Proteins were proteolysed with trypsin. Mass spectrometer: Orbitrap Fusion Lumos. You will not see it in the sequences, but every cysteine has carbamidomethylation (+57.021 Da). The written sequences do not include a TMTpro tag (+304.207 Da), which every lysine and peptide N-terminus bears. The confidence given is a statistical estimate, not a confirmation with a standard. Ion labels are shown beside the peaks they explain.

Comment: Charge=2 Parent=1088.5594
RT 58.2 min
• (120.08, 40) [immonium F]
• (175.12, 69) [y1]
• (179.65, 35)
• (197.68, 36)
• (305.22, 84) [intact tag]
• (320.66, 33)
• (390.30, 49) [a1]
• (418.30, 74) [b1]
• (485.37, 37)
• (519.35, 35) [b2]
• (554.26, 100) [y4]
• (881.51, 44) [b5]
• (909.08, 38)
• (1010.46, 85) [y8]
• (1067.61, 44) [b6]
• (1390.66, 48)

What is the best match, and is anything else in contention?
ITFSQWVPLMDESYR
Chance of being right: 0.99

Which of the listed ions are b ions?
b1, b2, b5 and b6.

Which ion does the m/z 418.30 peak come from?
m/z 418.30 is labelled b1, which refers to the first residue (I), charge 1+.

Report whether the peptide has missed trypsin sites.
The peptide contains none.